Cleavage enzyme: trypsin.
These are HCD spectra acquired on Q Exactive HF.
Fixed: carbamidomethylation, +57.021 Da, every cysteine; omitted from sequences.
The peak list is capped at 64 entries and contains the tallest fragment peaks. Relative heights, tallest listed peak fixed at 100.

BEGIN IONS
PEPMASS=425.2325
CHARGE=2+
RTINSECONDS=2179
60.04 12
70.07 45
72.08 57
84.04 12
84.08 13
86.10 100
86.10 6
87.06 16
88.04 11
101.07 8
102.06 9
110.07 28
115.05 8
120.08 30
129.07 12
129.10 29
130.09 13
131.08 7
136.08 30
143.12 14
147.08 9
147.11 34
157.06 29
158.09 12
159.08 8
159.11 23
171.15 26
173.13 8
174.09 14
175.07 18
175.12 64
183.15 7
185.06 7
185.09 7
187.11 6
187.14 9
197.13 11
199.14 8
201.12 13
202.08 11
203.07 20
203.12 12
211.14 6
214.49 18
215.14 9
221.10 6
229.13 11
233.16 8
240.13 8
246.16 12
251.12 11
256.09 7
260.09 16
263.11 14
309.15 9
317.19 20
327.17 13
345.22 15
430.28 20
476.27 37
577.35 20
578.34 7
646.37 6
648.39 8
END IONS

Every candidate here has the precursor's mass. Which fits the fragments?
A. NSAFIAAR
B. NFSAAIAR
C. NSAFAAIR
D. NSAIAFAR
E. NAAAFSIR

NSAFIAAR, listed as A.

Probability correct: 99%
Fragment annotation: 175.12 -> y1 | 246.16 -> y2 | 317.19 -> y3 | 430.28 -> y4 | 577.35 -> y5 | 648.39 -> y6 | 202.08 -> b2 | 158.09 -> y1-17 | 229.13 -> y2-17 | 185.06 -> b2-17 | 256.09 -> b3-17 | 87.06 -> a1 | 174.09 -> a2 | 60.04 -> Imm-S | 86.10 -> Imm-L/I | 120.08 -> Imm-F